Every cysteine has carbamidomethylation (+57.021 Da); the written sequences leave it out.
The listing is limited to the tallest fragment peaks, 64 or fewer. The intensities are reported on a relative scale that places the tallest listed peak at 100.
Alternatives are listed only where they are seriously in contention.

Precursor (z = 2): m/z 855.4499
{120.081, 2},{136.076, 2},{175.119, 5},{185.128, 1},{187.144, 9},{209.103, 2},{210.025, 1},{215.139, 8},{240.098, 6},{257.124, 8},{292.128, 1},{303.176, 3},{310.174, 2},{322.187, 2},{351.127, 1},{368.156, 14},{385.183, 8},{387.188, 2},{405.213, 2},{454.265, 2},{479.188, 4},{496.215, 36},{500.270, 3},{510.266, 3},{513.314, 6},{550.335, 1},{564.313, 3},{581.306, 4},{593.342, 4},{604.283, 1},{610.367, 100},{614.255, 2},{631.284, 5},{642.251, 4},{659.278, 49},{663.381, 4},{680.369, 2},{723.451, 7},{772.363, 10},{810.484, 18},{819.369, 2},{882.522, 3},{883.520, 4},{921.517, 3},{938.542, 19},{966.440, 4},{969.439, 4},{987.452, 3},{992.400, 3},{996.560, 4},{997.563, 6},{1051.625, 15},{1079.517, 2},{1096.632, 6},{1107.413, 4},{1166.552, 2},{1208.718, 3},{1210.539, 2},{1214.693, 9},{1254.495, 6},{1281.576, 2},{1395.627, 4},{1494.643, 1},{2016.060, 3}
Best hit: [Gln->pyro-Glu]-QQQQYLQSLPPLQR, high, 99%
Theoretical neutral mass: 1708.8897 Da | Backbone bonds with an ion: 11 of 13 | Observed mass: 1708.885 Da | Order not shown by the fragments: Q1-Q2, P11-L12
Assignments:
m/z 136.076: immonium Y
m/z 175.119: y1
m/z 240.098: b2
m/z 257.124: int(QQ)
m/z 292.128: int(QY)
m/z 303.176: y2
m/z 351.127: b3-NH3
m/z 368.156: b3
m/z 385.183: int(QQQ)
m/z 405.213: int(QYL)
m/z 479.188: b4-NH3
m/z 496.215: b4
m/z 513.314: y4
m/z 593.342: y5-NH3
m/z 610.367: y5
m/z 631.284: a5
m/z 642.251: b5-NH3
m/z 659.278: b5
m/z 723.451: y6
m/z 772.363: b6
m/z 810.484: y7
m/z 921.517: y8-NH3
m/z 938.542: y8
m/z 969.439: b8-H2O
m/z 987.452: b8
m/z 1051.625: y9
m/z 1214.693: y10

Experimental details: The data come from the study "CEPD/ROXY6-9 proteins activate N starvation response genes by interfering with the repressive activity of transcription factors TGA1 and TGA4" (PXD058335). Sample species: Arabidopsis thaliana. Recorded for this sample: strain: Col-0; material: root; treatment: biotin 150 µM, 1 h; extract: streptavidin pull-down of biotinylated proteins. Proteolysis: trypsin. Mass spectrometer: Q Exactive HF. The peak lists were processed by MaxQuant, which moves fragments of known charge to their 1+ m/z.